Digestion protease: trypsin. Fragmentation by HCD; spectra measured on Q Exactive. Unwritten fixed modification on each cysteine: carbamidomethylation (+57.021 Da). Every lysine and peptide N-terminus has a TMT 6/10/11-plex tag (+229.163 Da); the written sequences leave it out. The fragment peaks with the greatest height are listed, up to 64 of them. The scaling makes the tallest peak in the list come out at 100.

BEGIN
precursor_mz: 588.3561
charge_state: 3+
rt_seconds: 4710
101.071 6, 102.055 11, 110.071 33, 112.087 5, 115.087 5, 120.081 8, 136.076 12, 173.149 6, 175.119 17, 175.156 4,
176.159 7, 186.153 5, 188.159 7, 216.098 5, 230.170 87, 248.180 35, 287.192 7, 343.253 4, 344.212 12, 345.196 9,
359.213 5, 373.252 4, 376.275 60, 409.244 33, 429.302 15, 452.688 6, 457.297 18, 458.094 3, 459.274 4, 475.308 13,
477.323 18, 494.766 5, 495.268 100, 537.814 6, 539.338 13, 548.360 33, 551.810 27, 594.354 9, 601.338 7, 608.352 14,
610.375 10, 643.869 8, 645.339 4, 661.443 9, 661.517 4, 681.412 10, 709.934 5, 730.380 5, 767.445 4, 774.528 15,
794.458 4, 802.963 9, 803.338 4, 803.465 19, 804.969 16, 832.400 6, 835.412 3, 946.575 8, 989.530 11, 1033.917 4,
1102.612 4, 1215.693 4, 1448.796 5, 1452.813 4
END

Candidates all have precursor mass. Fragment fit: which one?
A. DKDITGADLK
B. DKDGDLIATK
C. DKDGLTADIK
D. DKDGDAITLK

B
b and y ions matched to peaks: 5 for A, 16 for B, 5 for C and 8 for D.

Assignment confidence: 0.99
Peak annotations: 376.275 [y1], 477.323 [y2], 548.360 [y3], 661.443 [y4], 774.528 [y5], 946.575 [y7], 709.934 [y9++], 345.196 [b1], 409.244 [b3++], 989.530 [b5], 495.268 [b5++], 1102.612 [b6], 551.810 [b6++], 1215.693 [b7], 608.352 [b7++], 643.869 [b8++], 645.339 [KDGD internal], 230.170 [whole tag]